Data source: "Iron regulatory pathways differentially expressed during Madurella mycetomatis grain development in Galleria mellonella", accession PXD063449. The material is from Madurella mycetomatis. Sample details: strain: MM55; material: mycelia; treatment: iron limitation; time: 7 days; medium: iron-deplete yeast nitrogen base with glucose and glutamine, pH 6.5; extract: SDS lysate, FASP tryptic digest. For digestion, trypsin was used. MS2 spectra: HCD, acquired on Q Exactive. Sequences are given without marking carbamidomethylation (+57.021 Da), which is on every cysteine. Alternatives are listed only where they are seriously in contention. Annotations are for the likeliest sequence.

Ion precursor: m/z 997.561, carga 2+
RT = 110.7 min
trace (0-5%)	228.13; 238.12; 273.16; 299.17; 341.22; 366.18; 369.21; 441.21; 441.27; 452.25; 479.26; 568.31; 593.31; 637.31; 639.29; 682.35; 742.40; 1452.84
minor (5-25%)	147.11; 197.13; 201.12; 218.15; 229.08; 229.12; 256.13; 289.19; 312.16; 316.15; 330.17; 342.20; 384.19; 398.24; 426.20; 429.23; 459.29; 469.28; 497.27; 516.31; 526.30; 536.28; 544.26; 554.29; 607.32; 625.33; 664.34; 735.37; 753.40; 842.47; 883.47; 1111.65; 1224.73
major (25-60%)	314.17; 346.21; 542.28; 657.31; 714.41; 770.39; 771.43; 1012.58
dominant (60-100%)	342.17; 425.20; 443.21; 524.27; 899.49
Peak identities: y1 +K (147.11), y2 +A (218.15), y3 +A (289.19), y4 +G (346.21), y5 +L (459.29), y6 +G (516.31), y8 +PT (714.41), y9 +G (771.43), y10 +A (842.47), y11 +G (899.49), y12 +I (1012.58), y13 +V (1111.65), y14 +L (1224.73), y16 +DI (1452.84), b2 +[Acetyl]-AD (229.08), b3 +I (342.17), b4 +T (443.21), b5 +V (542.28), b6 +D (657.31), b7 +I (770.39), b8 +L (883.47), y2-NH3 (201.12), b4-H2O (425.20), b5-H2O (524.27), b6-H2O (639.29), a3 (314.17), a7 (742.40), int(GLG) (228.13), int(DI) (229.12), int(GPT-H2O) (238.12), int(GPT) (256.13), int(IGAG) (299.17), int(DIT-H2O) (312.16), int(TVD) (316.15), int(DIT) (330.17), int(VIGA) (341.22), int(DIL) (342.20), int(PTGL) (369.21), int(DITV) (429.23), int(VDIL) (441.27), int(PTGLGA) (497.27)
Best hit: [Acetyl]-ADITVDILVIGAGPTGLGAAK
Assignment confidence: confident
Calculated mass: 1993.1096 Da; Explained intensity: 86%